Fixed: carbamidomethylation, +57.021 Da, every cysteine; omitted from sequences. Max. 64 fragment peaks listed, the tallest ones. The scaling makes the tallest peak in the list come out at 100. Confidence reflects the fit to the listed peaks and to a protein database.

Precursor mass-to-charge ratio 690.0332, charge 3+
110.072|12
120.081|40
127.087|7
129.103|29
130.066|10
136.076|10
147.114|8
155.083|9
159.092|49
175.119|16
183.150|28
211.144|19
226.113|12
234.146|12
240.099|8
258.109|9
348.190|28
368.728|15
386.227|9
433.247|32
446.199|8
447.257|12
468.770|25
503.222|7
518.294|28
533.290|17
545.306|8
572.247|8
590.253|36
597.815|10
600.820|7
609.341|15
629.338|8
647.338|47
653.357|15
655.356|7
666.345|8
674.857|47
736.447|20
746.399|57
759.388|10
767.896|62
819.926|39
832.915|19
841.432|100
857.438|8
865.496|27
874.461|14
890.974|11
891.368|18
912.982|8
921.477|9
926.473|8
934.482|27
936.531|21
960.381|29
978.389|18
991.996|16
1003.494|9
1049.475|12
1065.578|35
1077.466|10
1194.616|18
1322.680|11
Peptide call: [+26.0157]-LAQRLQEAEEQVEAVNSK
Confidence: 0.55
Fragment ions: {"y1 +K": 147.114, "y2 +S": 234.146, "y3 +N": 348.190, "y4 +V": 447.257, "y5 +A": 518.294, "y6 +E": 647.338, "y7 +V": 746.399, "y8 +Q": 874.461, "y9 +E": 1003.494, "b2 +[+26.0157]-LA": 211.144, "b6": 736.447, "b6^2+": 368.728, "b7 +E": 865.496, "b7^2+": 433.247, "b8 +A": 936.531, "b8^2+": 468.770, "b9 +E": 1065.578, "b9^2+": 533.290, "b10 +E": 1194.616, "b10^2+": 597.815, "b11 +Q": 1322.680, "y1-H2O": 129.103, "y8-NH3": 857.438, "a2": 183.150}

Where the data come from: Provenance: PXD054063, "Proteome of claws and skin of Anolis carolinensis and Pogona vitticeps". The study covers Anolis carolinensis and Pogona vitticeps. Sample conditions: material: back skin. Digestion enzyme: trypsin. The measurements used Orbitrap Exploris 480 as the mass spectrometer and HCD for fragmentation.